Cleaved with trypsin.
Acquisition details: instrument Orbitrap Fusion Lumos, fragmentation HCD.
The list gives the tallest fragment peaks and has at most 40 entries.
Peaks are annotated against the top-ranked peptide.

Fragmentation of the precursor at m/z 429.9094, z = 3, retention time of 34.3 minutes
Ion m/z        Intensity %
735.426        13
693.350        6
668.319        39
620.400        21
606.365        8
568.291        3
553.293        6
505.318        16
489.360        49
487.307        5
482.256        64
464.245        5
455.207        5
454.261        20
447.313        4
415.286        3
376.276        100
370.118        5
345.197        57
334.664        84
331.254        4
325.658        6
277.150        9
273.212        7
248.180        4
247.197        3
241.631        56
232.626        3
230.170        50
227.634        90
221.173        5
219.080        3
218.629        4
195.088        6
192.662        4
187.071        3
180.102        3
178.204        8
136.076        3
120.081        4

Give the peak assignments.
internal AD (187.071), cleaved tag (230.170), b2-H2O++ (232.626), b2++ (241.631), b3++ (277.150), b4-H2O++ (325.658), b4++ (334.664), b1+ (345.197), y1+ (376.276), a2+ (454.261), b2-H2O+ (464.245), b2+ (482.256), y2+ (489.360), b3+ (553.293), y3+ (620.400), b4+ (668.319), y4+ (735.426)

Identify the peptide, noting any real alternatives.
1) [TMT6plex]-DHADMLK[TMT6plex]	99%

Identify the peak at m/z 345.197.
The annotation at m/z 345.197 is b1+, which stands for the first residue (D), charge 1+.

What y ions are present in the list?
y1, y2, y3 and y4.

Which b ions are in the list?
b1, b2, b3 and b4.

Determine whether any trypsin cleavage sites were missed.
It has none.